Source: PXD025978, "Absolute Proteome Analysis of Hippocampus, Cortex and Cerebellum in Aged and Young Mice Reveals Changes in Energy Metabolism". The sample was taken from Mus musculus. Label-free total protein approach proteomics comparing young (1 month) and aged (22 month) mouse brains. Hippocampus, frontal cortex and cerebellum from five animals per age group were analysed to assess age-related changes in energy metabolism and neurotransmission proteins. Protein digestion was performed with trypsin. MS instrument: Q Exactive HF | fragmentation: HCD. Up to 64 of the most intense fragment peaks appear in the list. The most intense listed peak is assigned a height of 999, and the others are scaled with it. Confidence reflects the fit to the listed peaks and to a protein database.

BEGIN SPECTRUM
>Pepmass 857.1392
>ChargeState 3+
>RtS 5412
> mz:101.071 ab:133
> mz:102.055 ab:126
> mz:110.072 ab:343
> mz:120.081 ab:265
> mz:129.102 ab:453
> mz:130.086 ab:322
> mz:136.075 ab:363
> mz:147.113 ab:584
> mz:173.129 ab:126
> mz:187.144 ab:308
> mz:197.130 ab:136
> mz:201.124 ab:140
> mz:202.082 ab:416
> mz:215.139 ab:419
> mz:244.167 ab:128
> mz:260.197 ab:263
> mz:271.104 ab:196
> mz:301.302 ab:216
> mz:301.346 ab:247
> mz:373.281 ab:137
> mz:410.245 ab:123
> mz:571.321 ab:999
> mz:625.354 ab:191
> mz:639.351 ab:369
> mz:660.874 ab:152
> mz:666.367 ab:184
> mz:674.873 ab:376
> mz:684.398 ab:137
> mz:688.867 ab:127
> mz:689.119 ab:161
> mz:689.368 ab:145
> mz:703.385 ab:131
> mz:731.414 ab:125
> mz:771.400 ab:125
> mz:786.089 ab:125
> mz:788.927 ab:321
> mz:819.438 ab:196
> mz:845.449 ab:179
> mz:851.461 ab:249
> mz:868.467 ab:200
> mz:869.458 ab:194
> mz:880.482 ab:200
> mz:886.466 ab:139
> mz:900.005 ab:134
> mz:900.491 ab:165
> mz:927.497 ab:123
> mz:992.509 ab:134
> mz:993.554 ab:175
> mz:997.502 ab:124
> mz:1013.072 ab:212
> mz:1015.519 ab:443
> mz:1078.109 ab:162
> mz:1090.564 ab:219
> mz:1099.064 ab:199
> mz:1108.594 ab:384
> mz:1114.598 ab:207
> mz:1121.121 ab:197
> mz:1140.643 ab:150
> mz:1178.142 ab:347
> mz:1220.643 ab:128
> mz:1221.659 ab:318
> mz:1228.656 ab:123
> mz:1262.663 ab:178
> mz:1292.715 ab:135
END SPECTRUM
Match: LTNSEIIRVNHALDLYNTEILK
ID confidence: 99%
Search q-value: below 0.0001
Protein match: BMP/retinoic acid-inducible neural-specific protein 1 (Brinp1, Q920P3)
Location: 729-750
Organism: Mus musculus
Observed mass: 2568.396 Da
Explained peaks: 147.113 y1, 260.197 y2, 373.281 y3, 187.144 y3++, 880.482 y7, 993.554 y8, 1108.594 y9, 1221.659 y10, 1292.715 y11, 900.005 y15++, 1013.072 y17++, 1121.121 y19++, 1178.142 y20++, 1228.656 y21++, 215.139 b2, 1140.643 b10, 639.351 b11++, 674.873 b12++, 731.414 b13++, 788.927 b14++, 1099.064 b19++, 129.102 y1-H2O, 130.086 y1-NH3, 1090.564 y9-H2O, 197.130 b2-H2O, 666.367 b12-NH3++, 851.461 prec-NH3+++, 202.082 internal NS, 102.055 imm(E), 110.072 imm(H), 136.075 imm(Y)